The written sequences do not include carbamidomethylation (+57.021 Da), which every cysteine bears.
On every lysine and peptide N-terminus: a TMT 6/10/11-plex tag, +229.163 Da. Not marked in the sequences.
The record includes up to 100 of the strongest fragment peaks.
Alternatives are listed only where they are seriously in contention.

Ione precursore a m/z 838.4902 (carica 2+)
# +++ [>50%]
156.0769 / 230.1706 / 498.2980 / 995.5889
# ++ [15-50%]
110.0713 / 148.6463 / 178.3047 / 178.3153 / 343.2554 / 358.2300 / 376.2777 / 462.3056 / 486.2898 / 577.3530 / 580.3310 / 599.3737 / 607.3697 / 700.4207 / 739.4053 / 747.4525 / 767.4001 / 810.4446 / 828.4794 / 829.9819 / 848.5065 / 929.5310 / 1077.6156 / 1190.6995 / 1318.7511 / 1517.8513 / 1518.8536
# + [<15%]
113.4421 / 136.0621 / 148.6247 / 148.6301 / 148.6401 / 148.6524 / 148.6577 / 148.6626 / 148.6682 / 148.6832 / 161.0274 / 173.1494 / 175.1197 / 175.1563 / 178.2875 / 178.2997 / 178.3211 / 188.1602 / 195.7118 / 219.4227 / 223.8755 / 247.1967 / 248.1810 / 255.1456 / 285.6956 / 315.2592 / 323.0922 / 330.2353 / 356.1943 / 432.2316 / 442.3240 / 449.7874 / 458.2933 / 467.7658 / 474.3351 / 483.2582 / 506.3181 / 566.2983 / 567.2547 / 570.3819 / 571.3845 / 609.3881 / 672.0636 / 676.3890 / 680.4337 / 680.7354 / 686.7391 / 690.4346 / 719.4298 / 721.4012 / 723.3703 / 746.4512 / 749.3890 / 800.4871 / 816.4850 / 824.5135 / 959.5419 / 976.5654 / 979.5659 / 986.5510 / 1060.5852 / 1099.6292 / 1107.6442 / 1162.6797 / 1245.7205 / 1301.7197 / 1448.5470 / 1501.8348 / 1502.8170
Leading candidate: QQLTQTGLNSK - 99%
Mods: only the fixed ones | Elemental formula: C66[13C]8H128N18[15N]2O23 | Calculated monoisotopic mass: 1674.9670 Da | Precursor mass error: -0.7 ppm | Explained intensity: 38% | Cleavages seen: 9 of 10 | Residues whose order the peaks leave open: N9-S10
Labelled peaks:
ion	m/z
cleaved tag	230.1706
a1	330.2353
b1	358.2300
y1	376.2777
a2	458.2933
b2	486.2898
a3	571.3845
y3	577.3530
b3	599.3737
y4	690.4346
b4	700.4207
y5	747.4525
a5	800.4871
b5	828.4794
precursor-NH3^2	829.9819
y6	848.5065
b6	929.5310
y7-NH3	959.5419
y7	976.5654
b7	986.5510
y8-NH3	1060.5852
y8	1077.6156
b8	1099.6292
y9	1190.6995
y10-NH3	1301.7197
y10	1318.7511

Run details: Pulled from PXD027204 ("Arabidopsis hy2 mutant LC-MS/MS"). The sample is from Arabidopsis thaliana. Sample details: strain: Col-4; material: seedlings; genotype: wild type; medium: half-strength Murashige and Skoog, 1% sucrose, agar; fraction: 5. Protein cleavage by trypsin. MS2 spectra: HCD, acquired on Orbitrap Fusion Lumos.